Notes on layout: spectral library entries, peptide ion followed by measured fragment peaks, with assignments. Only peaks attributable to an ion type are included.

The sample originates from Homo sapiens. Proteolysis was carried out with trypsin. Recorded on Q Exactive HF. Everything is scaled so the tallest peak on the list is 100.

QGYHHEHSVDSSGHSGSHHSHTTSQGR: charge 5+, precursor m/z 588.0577
384.692; 5 [y7-H2O++]
393.697; 11 [y7++]
436.185; 4 [b7-H2O++]
436.677; 11 [b7-NH3++]
437.213; 6 [y8++]
447.232; 9 [y4]
469.186; 6 [b4-NH3]
480.195; 7 [b8-NH3++]
505.745; 8 [y9++]
505.896; 7 [y14+++]
548.281; 17 [y5]
582.925; 8 [y17+++]
584.456; 34 [p-H2O^5]
584.655; 86 [p-NH3^5]
584.855; 100 [p-NH3^5 isotope]
585.055; 64 [p-NH3^5 2nd isotope]
585.253; 27 [p-NH3^5 3rd isotope]
621.270; 11 [y18+++]
646.299; 12 [y12++]
649.329; 23 [y6]
654.294; 6 [y19+++]
680.811; 9 [y13-H2O++]
683.301; 12 [y20+++]
689.816; 34 [y13++]
702.294; 7 [b13-H2O++]
702.792; 15 [b13-NH3++]
728.991; 5 [y21+++]
735.289; 6 [b6-NH3]
786.387; 11 [y7]
873.424; 10 [y8]
931.407; 4 [y18++]
Confidence: 0.99

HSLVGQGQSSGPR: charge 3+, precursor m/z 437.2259
101.072; 37 [imm(Q)]
110.072; 58 [imm(H)]
158.092; 4 [y1-NH3]
175.119; 11 [y1]
186.088; 37 [int(GQ)]
219.130; 5 [b4++]
225.098; 38 [b2]
243.108; 9 [int(GQG)]
247.640; 6 [b5++]
255.145; 10 [y2-NH3]
272.172; 10 [y2]
307.157; 8 [y6-H2O++]
311.670; 6 [b6++]
312.167; 10 [y3-NH3]
320.173; 6 [b3-H2O]
329.194; 32 [y3]
331.175; 5 [b7-H2O++]
338.183; 37 [b3]
340.181; 8 [b7++]
399.198; 3 [y4-NH3]
399.695; 3 [y8-H2O++]
416.226; 45 [y4]
419.243; 4 [b4-H2O]
466.280; 3 [a5]
476.261; 5 [b5-H2O]
485.249; 5 [y5-H2O]
486.231; 3 [y5-NH3]
494.274; 27 [b5]
503.258; 100 [y5]
604.320; 4 [b6-H2O]
614.291; 9 [y6-NH3]
622.332; 16 [b6]
631.318; 16 [y6]
670.330; 5 [y7-H2O]
671.313; 15 [y7-NH3]
679.354; 10 [b7]
688.339; 36 [y7]
Confidence: 0.99

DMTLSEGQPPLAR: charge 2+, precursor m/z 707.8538
101.071; 22 [imm(Q)]
102.055; 21 [imm(E)]
104.053; 9 [imm(M)]
175.119; 41 [y1]
219.080; 35 [a2]
246.157; 11 [y2]
247.075; 41 [b2]
330.112; 62 [b3-H2O]
348.123; 41 [b3]
443.198; 11 [b4-H2O]
553.346; 100 [y5]
738.427; 37 [y7]
867.464; 22 [y8]
954.504; 74 [y9]
1067.581; 18 [y10]
Confidence: 0.99

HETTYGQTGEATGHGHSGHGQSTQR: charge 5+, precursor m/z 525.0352
186.087; 28 [int(GQ)]
187.071; 26 [int(GE)]
195.089; 13 [int(GH)]
239.114; 9 [a2]
258.108; 9 [int(GEA)]
267.109; 55 [b2]
270.108; 11 [int(TGE-H2O)]
288.119; 12 [int(TGE)]
345.148; 14 [b6++]
368.156; 14 [b3]
430.202; 13 [y12+++]
449.210; 13 [y13+++]
451.193; 61 [b4-H2O]
469.204; 98 [b4]
479.229; 18 [y9++]
482.891; 33 [y14+++]
491.257; 25 [y4]
506.571; 63 [y15+++]
547.758; 13 [y10++]
549.585; 25 [y16+++]
568.592; 100 [y17+++]
576.269; 46 [y11++]
602.275; 69 [y18+++]
604.271; 14 [a5]
614.256; 24 [b5-H2O]
619.318; 14 [y5]
632.267; 51 [b5]
644.798; 27 [y12++]
664.299; 10 [y13-H2O++]
671.280; 10 [b6-H2O]
673.309; 46 [y13++]
676.337; 55 [y6]
689.289; 32 [b6]
723.833; 50 [y14++]
750.349; 11 [y15-H2O++]
759.351; 57 [y15++]
817.348; 26 [b7]
823.874; 11 [y16++]
852.385; 23 [y17++]
870.418; 12 [y8]
957.451; 16 [y9]
Confidence: 0.99

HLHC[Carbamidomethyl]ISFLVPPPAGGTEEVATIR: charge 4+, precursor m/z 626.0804
175.119; 18 [y1]
186.087; 21 [int(AGG)]
195.113; 11 [int(PP)]
215.139; 10 [int(TI)]
288.202; 9 [y2]
363.202; 22 [int(PPPA)]
365.675; 19 [b6-H2O++]
374.681; 17 [b6++]
389.251; 23 [y3]
420.223; 11 [int(PPPAG)]
439.212; 38 [b7-H2O++]
448.217; 51 [b7++]
460.287; 66 [y4]
504.758; 100 [b8++]
554.293; 50 [b9++]
559.356; 41 [y5]
591.809; 10 [y12-H2O++]
600.815; 16 [y12++]
602.817; 9 [b10++]
640.336; 30 [y13-H2O++]
649.340; 51 [y13++]
661.323; 10 [b5]
688.399; 49 [y6]
688.862; 25 [y14-H2O++]
697.867; 41 [y14++]
730.352; 10 [b6-H2O]
748.357; 10 [b6]
817.440; 27 [y7]
877.411; 13 [b7-H2O]
895.423; 35 [b7]
1008.509; 50 [b8]
1032.531; 29 [y10]
1103.567; 21 [y11]
1107.577; 44 [b9]
1200.623; 34 [y12]
Confidence: 0.99